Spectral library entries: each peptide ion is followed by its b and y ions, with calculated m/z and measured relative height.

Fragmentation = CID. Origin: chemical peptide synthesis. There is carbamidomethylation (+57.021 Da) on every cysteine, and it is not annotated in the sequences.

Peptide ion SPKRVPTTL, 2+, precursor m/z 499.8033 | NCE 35
185.092;340 b2
233.150;132 y2
284.682;38 b5^2+
313.187;76 b3
333.208;57 b6^2+
334.197;57 y3
383.732;321 b7^2+
407.761;755 y7^2+
431.250;264 y4
434.256;943 b8^2+
456.287;1000 y8^2+
469.288;226 b4
530.318;94 y5
568.357;396 b5
665.409;94 b6
686.420;415 y6
766.457;38 b7
814.515;453 y7
867.505;57 b8

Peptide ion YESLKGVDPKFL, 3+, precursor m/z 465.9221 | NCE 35
252.663;20 y4^2+
279.170;50 y2
293.113;340 b2
310.176;80 y5^2+
311.166;20 b5^2+
359.710;140 y6^2+
380.145;40 b3
388.221;20 y7^2+
389.211;30 b7^2+
407.265;20 y3
446.724;130 b8^2+
452.269;40 y8^2+
504.318;420 y4
508.811;60 y9^2+
552.327;1000 y10^2+
559.298;30 b10^2+
616.848;300 y11^2+
619.345;250 y5
621.324;20 b5
632.832;60 b11^2+
718.413;80 y6
775.435;40 y7
777.414;10 b7
892.441;20 b8

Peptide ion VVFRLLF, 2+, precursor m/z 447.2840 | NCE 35
166.086;240 y1
199.144;330 b2
279.170;60 y2
308.202;20 b5^2+
346.213;10 b3
364.745;310 b6^2+
392.254;20 y3
397.750;80 y6^2+
502.314;20 b4
548.355;40 y4
615.398;70 b5
695.424;1000 y5
728.482;580 b6
794.492;20 y6

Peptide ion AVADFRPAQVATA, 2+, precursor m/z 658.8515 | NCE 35
191.103;30 y2
242.150;20 b3
262.140;40 y3
357.177;30 b4
361.208;40 y4
478.751;50 b9^2+
489.267;20 y5
504.245;30 b5
528.285;290 b10^2+
560.304;10 y6
563.804;660 b11^2+
573.799;80 y11^2+
614.328;1000 b12^2+
623.333;40 y12^2+
813.458;40 y8
828.436;50 b8
956.495;210 b9
960.526;60 y9
1055.563;240 b10
1075.553;30 y10
1126.600;330 b11
1146.590;30 y11

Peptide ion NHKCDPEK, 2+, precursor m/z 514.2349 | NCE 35
147.113;20 y1
252.109;170 b2
270.621;30 b4^2+
276.155;30 y2
324.637;20 y5^2+
328.134;20 b5^2+
373.208;810 y3
380.204;320 b3
388.684;1000 y6^2+
441.182;140 b7^2+
457.213;150 y7^2+
488.235;160 y4
540.235;30 b4
648.266;120 y5
655.262;810 b5
776.361;240 y6
881.357;80 b7